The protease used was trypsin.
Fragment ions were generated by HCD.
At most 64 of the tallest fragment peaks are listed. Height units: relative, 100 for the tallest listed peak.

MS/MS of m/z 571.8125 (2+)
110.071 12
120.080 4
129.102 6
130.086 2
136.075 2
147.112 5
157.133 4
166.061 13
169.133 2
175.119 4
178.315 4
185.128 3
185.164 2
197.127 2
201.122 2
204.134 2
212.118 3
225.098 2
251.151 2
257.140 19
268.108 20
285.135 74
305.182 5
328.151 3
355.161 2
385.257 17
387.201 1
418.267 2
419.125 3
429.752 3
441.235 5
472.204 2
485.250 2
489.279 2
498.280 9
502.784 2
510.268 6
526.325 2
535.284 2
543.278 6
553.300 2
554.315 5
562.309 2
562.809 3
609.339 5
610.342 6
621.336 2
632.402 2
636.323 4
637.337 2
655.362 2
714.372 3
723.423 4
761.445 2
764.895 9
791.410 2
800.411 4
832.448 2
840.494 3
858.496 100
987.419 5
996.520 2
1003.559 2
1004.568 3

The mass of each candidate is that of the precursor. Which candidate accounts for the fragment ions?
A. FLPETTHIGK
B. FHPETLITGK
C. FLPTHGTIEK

Answer: B
Tally of matched b and y ions: 4 for A, 11 for B and 3 for C.

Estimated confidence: almost certain
Assignments: 110.07 H immonium; 120.08 F immonium; 129.10 y(1)-H2O; 130.09 y(1)-NH3; 147.11 y(1); 204.13 y(2); 257.14 a(2); 285.14 b(2); 305.18 y(3); 328.15 int PET; 418.27 y(4); 429.75 y(8)++; 441.24 int PETL; 489.28 y(9)-H2O++; 498.28 y(9)++; 554.32 int PETLI; 562.81 prec-H2O++; 632.40 y(6); 655.36 int PETLIT; 761.45 y(7); 840.49 y(8)-H2O; 858.50 y(8); 996.52 b(9)